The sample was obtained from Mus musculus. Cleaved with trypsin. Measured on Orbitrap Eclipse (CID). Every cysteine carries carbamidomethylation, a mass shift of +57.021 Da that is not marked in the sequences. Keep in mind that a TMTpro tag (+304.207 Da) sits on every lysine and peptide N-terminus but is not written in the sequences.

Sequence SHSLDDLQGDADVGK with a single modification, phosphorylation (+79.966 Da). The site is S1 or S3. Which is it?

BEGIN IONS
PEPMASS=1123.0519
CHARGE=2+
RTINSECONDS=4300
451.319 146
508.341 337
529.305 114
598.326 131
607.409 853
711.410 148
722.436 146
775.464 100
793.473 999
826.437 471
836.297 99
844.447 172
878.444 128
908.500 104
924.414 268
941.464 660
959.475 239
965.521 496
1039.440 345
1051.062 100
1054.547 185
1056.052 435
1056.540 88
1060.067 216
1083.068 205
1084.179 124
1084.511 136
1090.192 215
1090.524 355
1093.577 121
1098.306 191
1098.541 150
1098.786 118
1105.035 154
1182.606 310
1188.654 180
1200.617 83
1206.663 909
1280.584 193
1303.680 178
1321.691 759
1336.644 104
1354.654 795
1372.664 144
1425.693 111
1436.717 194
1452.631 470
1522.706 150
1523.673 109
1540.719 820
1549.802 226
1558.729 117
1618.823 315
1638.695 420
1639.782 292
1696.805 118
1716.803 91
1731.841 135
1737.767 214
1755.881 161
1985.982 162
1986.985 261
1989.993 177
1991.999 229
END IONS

For b2 at 529.305 and y13 at 1716.803, S3 gives a match and placement on S1 gives none. site: S3 | peptide: SHS(+79.97)LDDLQGDADVGK.

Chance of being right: 99%
Peak labels: {"451.319": "y1 +K", "508.341": "y2 +G", "607.409": "y3 +V", "722.436": "y4 +D", "793.473": "y5 +A", "908.500": "y6 +D", "965.521": "y7 +G", "1093.577": "y8 +Q", "1206.663": "y9 +L", "1321.691": "y10 +D", "1436.717": "y11 +D", "1549.802": "y12 +L", "1716.803": "y13 +S(+79.97)", "529.305": "b2 +SH", "924.414": "b5 +S(+79.97)LD", "1039.440": "b6 +D", "1280.584": "b8 +LQ", "1452.631": "b10 +GD", "1523.673": "b11 +A", "1638.695": "b12 +D", "1737.767": "b13 +V", "775.464": "y5-H2O", "1188.654": "y9-H2O", "1303.680": "y10-H2O", "1618.823": "y13-H3PO4", "1755.881": "y14-H3PO4", "878.444": "y14-H3PO4(2+)", "598.326": "b3-H3PO4", "711.410": "b4-H3PO4", "826.437": "b5-H3PO4", "941.464": "b6-H3PO4", "1054.547": "b7-H3PO4", "1182.606": "b8-H3PO4", "1354.654": "b10-H3PO4", "1425.693": "b11-H3PO4", "1540.719": "b12-H3PO4", "1639.782": "b13-H3PO4", "1696.805": "b14-H3PO4"}